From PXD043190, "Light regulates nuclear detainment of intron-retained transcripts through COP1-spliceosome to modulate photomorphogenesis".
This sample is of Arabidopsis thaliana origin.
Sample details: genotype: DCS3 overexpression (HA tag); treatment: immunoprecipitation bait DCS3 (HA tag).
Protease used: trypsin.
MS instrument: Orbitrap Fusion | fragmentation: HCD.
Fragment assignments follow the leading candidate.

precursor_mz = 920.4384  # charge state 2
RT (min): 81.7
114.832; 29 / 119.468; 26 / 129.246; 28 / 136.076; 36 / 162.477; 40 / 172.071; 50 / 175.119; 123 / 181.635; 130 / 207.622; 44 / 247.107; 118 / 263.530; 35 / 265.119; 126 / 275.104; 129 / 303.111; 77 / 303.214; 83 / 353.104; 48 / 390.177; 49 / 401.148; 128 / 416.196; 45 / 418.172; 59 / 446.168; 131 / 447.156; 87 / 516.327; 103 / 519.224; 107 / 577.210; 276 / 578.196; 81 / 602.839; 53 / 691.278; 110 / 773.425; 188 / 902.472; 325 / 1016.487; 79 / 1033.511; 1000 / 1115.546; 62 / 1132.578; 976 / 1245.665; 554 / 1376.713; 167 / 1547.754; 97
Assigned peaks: 175.119 is y1; 303.214 is y2; 516.327 is y4; 773.425 is y6; 902.472 is y7; 1033.511 is y8; 1132.578 is y9; 1245.665 is y10; 1376.713 is y11; 1016.487 is y8-NH3; 1115.546 is y9-NH3; 275.104 is b2-H2O; 446.168 is b4-H2O; 447.156 is b4-NH3; 577.210 is b5-H2O; 578.196 is b5-NH3; 691.278 is b6-NH3; 265.119 is a2; 172.071 is int GN; 303.111 is int GNM; 416.196 is int GNML; 136.076 is imm. Y
Matches:
1) EYGNMLVMEQENVKR: 99%
Chemical formula: C77H126N22O26S2 | Precursor error: -1.8 ppm | Backbone bonds with an ion: 9 of 14 | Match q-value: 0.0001 | Termini: one end was not made by the enzyme